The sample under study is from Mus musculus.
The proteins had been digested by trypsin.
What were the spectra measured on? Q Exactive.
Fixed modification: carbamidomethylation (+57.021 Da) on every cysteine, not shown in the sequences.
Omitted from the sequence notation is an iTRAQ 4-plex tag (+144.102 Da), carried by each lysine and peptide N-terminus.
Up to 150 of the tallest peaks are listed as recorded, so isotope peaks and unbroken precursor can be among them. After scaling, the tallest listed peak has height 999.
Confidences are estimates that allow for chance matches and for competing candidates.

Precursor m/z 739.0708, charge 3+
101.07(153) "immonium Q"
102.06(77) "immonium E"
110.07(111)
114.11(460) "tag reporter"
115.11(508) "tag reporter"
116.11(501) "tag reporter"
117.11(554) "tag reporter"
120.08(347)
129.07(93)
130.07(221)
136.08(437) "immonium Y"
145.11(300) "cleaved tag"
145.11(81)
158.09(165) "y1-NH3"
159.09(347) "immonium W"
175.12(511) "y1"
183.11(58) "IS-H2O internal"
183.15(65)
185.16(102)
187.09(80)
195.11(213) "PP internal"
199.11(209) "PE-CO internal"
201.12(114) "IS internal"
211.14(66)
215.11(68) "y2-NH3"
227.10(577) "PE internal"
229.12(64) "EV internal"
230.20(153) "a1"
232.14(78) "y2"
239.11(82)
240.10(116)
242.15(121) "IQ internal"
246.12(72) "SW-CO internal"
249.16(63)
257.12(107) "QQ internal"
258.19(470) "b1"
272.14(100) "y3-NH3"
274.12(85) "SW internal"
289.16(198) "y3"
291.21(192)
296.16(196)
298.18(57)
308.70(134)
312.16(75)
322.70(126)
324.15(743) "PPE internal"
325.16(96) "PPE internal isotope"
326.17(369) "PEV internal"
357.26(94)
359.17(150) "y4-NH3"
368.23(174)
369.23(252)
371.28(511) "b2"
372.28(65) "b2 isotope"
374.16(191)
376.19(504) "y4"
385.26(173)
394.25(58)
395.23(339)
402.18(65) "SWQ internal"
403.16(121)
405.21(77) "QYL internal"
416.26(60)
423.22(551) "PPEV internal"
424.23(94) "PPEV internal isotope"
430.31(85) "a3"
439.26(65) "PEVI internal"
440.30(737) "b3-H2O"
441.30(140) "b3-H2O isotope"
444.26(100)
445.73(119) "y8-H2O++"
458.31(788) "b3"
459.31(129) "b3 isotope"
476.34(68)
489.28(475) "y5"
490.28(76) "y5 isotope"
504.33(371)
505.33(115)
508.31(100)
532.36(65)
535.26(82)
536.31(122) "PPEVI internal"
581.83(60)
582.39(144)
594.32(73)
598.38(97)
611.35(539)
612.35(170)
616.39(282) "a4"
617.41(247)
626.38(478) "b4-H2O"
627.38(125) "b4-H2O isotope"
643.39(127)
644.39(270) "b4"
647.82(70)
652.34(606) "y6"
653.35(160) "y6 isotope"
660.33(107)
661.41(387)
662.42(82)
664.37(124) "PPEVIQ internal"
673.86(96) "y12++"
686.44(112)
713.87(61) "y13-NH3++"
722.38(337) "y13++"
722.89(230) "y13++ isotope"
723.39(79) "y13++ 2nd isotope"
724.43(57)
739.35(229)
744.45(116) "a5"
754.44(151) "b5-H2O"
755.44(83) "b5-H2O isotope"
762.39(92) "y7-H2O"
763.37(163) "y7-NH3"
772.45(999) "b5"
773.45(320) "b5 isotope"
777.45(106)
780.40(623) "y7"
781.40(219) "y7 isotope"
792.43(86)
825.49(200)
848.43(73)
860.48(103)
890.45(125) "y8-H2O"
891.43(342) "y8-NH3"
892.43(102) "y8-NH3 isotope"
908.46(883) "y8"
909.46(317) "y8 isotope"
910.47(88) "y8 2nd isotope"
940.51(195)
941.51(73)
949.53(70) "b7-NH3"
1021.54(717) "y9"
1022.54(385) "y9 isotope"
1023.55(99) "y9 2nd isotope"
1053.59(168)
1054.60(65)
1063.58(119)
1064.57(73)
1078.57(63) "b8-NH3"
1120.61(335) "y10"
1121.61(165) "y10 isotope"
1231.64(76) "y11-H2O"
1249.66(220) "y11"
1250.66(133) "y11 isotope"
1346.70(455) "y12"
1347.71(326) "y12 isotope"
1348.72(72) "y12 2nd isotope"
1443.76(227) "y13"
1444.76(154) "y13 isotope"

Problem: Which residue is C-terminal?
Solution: Arginine (R)

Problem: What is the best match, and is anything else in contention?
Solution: IISWQPPEVIQQYLSGGR 99%